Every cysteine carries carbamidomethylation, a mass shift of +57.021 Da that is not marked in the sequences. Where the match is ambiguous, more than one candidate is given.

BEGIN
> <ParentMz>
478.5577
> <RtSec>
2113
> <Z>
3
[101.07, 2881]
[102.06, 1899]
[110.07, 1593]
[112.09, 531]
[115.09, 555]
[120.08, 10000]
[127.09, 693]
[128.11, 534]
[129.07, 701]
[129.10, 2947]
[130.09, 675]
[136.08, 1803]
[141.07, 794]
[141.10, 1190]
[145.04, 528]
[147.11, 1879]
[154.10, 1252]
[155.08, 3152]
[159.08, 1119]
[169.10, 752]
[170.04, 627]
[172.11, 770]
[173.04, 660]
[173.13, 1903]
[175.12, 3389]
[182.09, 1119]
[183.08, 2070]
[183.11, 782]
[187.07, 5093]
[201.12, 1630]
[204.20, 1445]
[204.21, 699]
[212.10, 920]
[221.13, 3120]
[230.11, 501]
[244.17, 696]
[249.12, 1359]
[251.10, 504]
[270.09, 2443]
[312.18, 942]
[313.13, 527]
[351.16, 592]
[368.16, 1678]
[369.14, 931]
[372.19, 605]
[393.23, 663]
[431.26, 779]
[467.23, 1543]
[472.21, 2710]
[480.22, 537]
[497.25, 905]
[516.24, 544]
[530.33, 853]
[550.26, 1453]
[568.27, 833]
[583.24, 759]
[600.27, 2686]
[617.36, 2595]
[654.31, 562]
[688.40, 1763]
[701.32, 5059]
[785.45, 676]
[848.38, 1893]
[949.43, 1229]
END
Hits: {"QAGEVTFTQCHR": 0.99}
Formula: C59H92N20O20S; Calculated monoisotopic mass: 1432.6517 Da; Error: -0.3 ppm; Intensity explained: 64%; Bond coverage: 7 of 11; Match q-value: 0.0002
Peaks accounted for: 101.07 a1; 102.06 imm(E); 110.07 imm(H); 112.09 imm(R-17); 120.08 imm(F); 129.07 internal AG; 159.08 internal GE-28; 172.11 a2; 173.13 internal VT-28; 175.12 y1; 182.09 b2-18; 183.08 b2-17; 183.11 internal VT-18; 187.07 internal GE; 201.12 internal VT; 212.10 internal TQ-18; 221.13 internal TF-28; 230.11 internal TQ; 249.12 internal TF; 312.18 y2; 351.16 y5^2+; 368.16 b4-18; 369.14 b4-17; 467.23 b5-18; 472.21 y3; 516.24 y8-17^2+; 568.27 b6-18; 583.24 y4-17; 600.27 y4; 701.32 y5; 848.38 y6; 949.43 y7

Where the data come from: Protease used: trypsin. Measurements were performed with Q Exactive as the instrument.